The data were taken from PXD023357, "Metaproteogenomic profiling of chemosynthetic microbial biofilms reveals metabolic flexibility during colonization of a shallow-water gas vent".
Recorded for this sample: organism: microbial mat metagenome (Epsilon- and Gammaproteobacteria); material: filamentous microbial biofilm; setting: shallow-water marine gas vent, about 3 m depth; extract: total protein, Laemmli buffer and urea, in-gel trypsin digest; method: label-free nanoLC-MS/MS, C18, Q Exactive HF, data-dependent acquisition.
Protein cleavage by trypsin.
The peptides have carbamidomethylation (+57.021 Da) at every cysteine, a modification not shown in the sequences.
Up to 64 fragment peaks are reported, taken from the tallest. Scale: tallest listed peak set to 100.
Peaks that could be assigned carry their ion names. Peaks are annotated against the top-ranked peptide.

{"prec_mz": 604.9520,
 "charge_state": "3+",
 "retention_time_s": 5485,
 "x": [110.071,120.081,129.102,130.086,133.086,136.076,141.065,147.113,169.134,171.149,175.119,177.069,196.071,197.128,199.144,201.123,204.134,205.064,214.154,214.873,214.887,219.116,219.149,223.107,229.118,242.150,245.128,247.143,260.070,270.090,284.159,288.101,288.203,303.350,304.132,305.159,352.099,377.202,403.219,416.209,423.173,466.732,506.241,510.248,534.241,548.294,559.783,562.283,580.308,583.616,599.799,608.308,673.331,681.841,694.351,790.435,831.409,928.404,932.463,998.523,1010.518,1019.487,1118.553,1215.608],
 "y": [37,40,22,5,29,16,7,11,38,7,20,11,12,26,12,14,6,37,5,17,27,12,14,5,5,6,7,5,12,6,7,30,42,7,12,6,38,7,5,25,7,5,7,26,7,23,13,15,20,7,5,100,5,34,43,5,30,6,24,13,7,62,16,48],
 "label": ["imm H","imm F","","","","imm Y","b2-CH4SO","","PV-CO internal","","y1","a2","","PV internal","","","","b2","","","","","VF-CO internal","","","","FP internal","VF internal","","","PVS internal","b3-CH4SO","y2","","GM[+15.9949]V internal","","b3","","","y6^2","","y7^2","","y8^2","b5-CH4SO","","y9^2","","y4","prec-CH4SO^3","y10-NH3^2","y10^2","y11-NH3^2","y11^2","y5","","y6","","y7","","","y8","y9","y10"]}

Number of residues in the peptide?
Residue count: 15.

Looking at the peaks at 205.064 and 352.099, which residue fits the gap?
Observed 147.035, residue mass 147.035, matched to methionine (M) with oxidation.

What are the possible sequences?
M[+15.9949]GM[+15.9949]VFPVSTHNYELR
P(correct): 0.99
Other contenders: -

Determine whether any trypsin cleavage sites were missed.
None.

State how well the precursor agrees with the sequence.
Error in ppm: +0.4 (calculated m/z 604.9518).